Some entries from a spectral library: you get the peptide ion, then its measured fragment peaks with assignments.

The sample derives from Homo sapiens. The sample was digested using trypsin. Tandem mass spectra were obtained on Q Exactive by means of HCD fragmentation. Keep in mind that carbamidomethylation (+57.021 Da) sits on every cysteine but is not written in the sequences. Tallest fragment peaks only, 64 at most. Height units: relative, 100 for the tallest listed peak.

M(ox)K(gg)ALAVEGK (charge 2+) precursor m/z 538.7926
#1 102.056: 9 = immonium E
#2 110.072: 6
#3 115.051: 6
#4 129.103: 57 = y1-H2O
#5 130.087: 19 = y1-NH3
#6 139.087: 5
#7 141.103: 9
#8 143.119: 4
#9 147.113: 27 = y1
#10 165.070: 13
#11 167.056: 11
#12 173.092: 5
#13 175.119: 6
#14 185.129: 8 = internal AL
#15 186.124: 23 = y2-H2O
#16 187.108: 6 = y2-NH3
#17 204.135: 100 = y2
#18 212.140: 10
#19 219.224: 21
#20 229.119: 6 = internal VE
#21 243.145: 5
#22 251.150: 5
#23 253.130: 11
#24 256.167: 12 = internal ALA
#25 269.161: 6
#26 271.140: 18
#27 276.138: 7
#28 281.125: 27
#29 299.062: 25
#30 301.059: 26
#31 309.156: 5
#32 315.167: 48 = y3-H2O
#33 324.168: 9
#34 326.183: 6 = b2-CH4SO
#35 333.178: 44 = y3
#36 352.162: 21
#37 355.235: 5 = internal ALAV
#38 361.028: 5
#39 390.182: 15 = b2
#40 397.222: 11 = b3-CH4SO
#41 417.036: 10
#42 432.246: 28 = y4
#43 461.219: 11 = b3
#44 465.246: 5
#45 465.278: 9 = y8^2
#46 469.279: 5
#47 470.268: 11
#48 478.282: 12
#49 481.772: 9
#50 484.278: 5
#51 498.281: 5
#52 503.284: 41 = y5
#53 506.794: 18 = prec-CH4SO^2
#54 510.283: 8
#55 521.297: 6
#56 536.284: 5
#57 574.303: 5 = b4
#58 581.343: 5 = b5-CH4SO
#59 616.368: 43 = y6
#60 645.341: 7 = b5
#61 680.409: 5 = b6-CH4SO
#62 687.406: 77 = y7
#63 744.409: 7 = b6
#64 939.530: 5
Match confidence: 99%

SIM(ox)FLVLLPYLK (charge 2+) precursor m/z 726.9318
#1 101.072: 7
#2 110.072: 19
#3 120.048: 8
#4 120.081: 38 = immonium F
#5 129.103: 17 = y1-H2O
#6 130.066: 4
#7 130.087: 11 = y1-NH3
#8 133.086: 10
#9 136.076: 25 = immonium Y
#10 143.118: 4
#11 147.113: 17 = y1
#12 148.043: 6
#13 159.092: 7
#14 173.129: 59 = a2
#15 175.119: 11
#16 183.150: 4 = internal LP-CO
#17 185.165: 6 = internal LV-CO
#18 187.145: 5
#19 197.129: 5
#20 199.181: 7 = internal LL-CO
#21 200.140: 5
#22 201.124: 31 = b2
#23 203.118: 5
#24 211.145: 5 = internal LP
#25 213.160: 8 = internal LV
#26 215.140: 4
#27 217.753: 13
#28 227.176: 5 = internal LL
#29 228.135: 4
#30 233.129: 9 = internal PY-CO
#31 233.166: 5 = internal FL-CO
#32 243.134: 4
#33 249.160: 4
#34 260.197: 25 = y2
#35 261.124: 28 = internal PY
#36 261.160: 6 = internal FL
#37 267.117: 27 = internal M(ox)F-CO
#38 284.161: 5 = b3-CH4SO
#39 289.122: 8
#40 295.112: 24 = internal M(ox)F
#41 326.244: 8 = internal LVL
#42 330.149: 7 = b3-H2O
#43 344.198: 5
#44 348.160: 42 = b3
#45 360.230: 8 = internal FLV
#46 374.208: 26 = internal LPY
#47 408.196: 32 = internal IM(ox)F
#48 423.263: 7 = y3
#49 473.314: 4 = internal FLVL
#50 477.218: 9 = b4-H2O
#51 487.292: 5 = internal LLPY
#52 495.229: 12 = b4
#53 507.266: 6 = internal M(ox)FLV
#54 520.315: 100 = y4
#55 580.318: 4 = a5
#56 586.363: 4
#57 590.303: 6 = b5-H2O
#58 608.312: 4 = b5
#59 633.400: 20 = y5
#60 746.485: 19 = y6
#61 763.450: 8
#62 845.552: 25 = y7
#63 958.636: 14 = y8
#64 1105.705: 8 = y9
Match confidence: 99%